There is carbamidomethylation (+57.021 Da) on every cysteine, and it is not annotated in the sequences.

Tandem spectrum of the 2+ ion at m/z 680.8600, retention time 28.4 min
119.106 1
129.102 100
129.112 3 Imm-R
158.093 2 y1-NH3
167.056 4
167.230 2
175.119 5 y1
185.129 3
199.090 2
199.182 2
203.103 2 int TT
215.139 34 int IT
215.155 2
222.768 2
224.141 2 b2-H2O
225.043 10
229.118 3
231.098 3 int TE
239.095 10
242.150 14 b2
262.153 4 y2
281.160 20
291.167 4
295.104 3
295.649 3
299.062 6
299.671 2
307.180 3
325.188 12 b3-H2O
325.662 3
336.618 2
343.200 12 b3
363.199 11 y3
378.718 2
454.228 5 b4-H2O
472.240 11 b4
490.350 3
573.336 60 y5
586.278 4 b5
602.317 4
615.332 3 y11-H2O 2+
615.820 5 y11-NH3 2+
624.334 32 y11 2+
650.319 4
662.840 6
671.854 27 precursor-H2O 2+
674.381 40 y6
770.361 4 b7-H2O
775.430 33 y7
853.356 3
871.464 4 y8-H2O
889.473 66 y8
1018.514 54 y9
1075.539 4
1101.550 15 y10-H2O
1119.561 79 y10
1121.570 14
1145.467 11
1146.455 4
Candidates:
#1 [+42.0106]-AKTENTTPITSR 99%
PTMs: acetylation on the N-terminus; Theoretical neutral mass: 1359.6994 Da; Precursor error: +4.4 ppm; Share of listed intensity explained: 69%; Cleavages seen: 10 of 11; Neutral mass: 1359.705 Da; Order not fixed by the main ion series: P8-I9

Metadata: The sample was sourced from Homo sapiens. For these spectra the fragmentation method was HCD.